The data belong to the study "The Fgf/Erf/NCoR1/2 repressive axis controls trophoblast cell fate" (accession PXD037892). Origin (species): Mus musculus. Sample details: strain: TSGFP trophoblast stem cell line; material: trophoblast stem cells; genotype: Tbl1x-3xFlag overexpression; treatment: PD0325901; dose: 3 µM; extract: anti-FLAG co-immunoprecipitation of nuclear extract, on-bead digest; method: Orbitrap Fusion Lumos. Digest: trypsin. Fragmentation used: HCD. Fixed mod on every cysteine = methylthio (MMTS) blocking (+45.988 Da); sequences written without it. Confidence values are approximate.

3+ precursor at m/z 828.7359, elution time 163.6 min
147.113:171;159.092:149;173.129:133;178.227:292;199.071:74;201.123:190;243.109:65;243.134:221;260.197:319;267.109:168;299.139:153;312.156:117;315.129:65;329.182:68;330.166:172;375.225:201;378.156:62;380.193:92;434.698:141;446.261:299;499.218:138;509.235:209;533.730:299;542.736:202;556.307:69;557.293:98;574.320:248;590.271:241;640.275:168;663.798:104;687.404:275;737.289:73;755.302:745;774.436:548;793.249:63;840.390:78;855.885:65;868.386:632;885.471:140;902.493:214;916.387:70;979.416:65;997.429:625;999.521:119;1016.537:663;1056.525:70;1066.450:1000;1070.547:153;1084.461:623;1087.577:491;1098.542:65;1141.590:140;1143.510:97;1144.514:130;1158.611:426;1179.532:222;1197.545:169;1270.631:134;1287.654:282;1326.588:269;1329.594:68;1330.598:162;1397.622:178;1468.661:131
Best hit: HELEMDLESLEAANQSLQADLK
Chance of being right: 0.99
Also possible: none found
Molecular formula: C104H170N28O40S
Intensity explained: 89%
Source protein: Unconventional myosin-XVIIIa (Myo18a, Q9JMH9)
Taxon: Mus musculus
Neutral mass: 2483.186 Da
Order not shown by the fragments: H1-E2
Matched peaks:
ion	m/z
y1	147.11
y2	260.20
y3	375.23
y4	446.26
y5	574.32
y6	687.40
y7	774.44
y8	902.49
y9	1016.54
y10	1087.58
y11	1158.61
y12	1287.65
b2	267.11
b3	380.19
b4	509.24
b5	640.28
b6	755.30
b6++	378.16
b7	868.39
b7++	434.70
b8	997.43
b8++	499.22
b9	1084.46
b9++	542.74
b10	1197.55
b11	1326.59
b11++	663.80
b12	1397.62
b13	1468.66
b15++	855.89
y5-H2O	556.31
y5-NH3	557.29
y8-NH3	885.47
y10-NH3	1070.55
y11-NH3	1141.59
y12-NH3	1270.63
b6-H2O	737.29
b8-H2O	979.42
b9-H2O	1066.45
b9-H2O++	533.73
b10-H2O	1179.53
b10-H2O++	590.27
a7	840.39
internal SL-CO	173.13
internal SL	201.12
internal NQ	243.11
internal EL	243.13
internal LES-H2O	312.16
internal QAD	315.13
internal QSL	329.18
internal LES	330.17